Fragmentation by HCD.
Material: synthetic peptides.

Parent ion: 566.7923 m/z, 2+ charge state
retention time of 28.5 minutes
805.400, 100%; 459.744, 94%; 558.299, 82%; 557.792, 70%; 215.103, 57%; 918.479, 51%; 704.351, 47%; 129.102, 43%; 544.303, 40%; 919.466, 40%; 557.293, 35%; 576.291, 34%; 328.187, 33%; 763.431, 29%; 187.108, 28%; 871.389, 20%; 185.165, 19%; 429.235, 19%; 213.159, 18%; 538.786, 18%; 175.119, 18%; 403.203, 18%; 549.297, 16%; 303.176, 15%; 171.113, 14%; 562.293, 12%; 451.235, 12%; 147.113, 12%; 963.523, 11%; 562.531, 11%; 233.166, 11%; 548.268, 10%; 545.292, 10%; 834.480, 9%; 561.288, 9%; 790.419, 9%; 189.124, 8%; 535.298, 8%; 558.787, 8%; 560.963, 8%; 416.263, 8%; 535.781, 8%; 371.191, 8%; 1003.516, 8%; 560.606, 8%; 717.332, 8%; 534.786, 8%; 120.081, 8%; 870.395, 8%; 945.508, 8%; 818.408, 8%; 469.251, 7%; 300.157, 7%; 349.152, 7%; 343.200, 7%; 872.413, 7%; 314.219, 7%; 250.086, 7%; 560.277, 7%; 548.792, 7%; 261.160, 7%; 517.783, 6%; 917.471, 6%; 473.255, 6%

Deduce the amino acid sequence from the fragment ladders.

The precursor m/z of 566.7923 at charge 2+ translates to a neutral mass of 1131.570 Da.

y-ion ladder, read starting at the C-terminus, from H2O plus a proton (19.018):
y1 175.119: +156.101 = R
y2 303.176: +128.057 = Q
y3 416.263: +113.087 = L/I
y4 576.291: +160.028 = C(+57.02)
y5 704.351: +128.060 = Q
y6 805.400: +101.049 = T
y7 918.479: +113.079 = L/I
Taking the last y ion from MH+ leaves 214.10 = a gap, perhaps D + V

From a start of one proton (1.007), the b ions read from the N-terminal end:
b2 215.103: +214.096 = a gap, perhaps D + V
b3 328.187: +113.084 = L/I
b4 429.235: +101.048 = T
b5 557.293: +128.058 = Q

These singly charged ions give only part of the sequence: [214.096]LTQC[+57.0215]LQR. Leu and Ile weigh the same, so both are written L.

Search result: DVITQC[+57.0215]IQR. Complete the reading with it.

214.096 Da is DV, whose residues add up to 214.095.
The peptide's calculated mass is 1131.571 Da.

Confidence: 99%
Fragment assignments:
175.12 y1
185.17 int(VI-CO)
187.11 a2
213.16 int(VI)
215.10 b2
303.18 y2
328.19 b3
343.20 int(ITQ)
403.20 y6^2
416.26 y3
429.24 b4
451.24 y7-NH3^2
459.74 y7^2
557.29 b5
557.79 parent-H2O^2
558.30 parent-H2O^2 isotope
576.29 y4
704.35 y5
805.40 y6
918.48 y7